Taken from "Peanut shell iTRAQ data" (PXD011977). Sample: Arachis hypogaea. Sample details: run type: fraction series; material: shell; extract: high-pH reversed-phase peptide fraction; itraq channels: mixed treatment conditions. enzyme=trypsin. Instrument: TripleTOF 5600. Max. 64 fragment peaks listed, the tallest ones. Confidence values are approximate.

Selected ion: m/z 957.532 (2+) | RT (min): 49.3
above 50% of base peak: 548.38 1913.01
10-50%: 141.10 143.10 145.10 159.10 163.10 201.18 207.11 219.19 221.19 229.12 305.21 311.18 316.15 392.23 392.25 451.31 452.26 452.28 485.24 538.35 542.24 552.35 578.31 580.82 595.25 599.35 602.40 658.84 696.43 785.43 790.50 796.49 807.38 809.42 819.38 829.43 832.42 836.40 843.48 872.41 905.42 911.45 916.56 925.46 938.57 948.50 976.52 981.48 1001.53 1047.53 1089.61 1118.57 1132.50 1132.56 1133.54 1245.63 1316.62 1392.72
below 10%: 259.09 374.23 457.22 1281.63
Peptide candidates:
- [+304.2054]-FFETFAAPFTK[+304.2054]	0.99
Chemical formula: C80[13C]14H136N18[15N]2O22 | Monoisotopic mass: 1913.0548 Da | Cleavages seen: 8 of 10 | Protein match: Photosystem I reaction center subunit VI (Ahy_A09g046491, Q06H28) | Taxon: Arachis hypogaea | Stretches of unproven order: E3-T4, P8-F9
Fragment matches: 451.31: y1 | 452.28: b1 | 552.35: y2 | 599.35: b2 | 796.49: y4 | 829.43: b4 | 938.57: y6 | 976.52: b5 | 1047.53: b6 | 1118.57: b7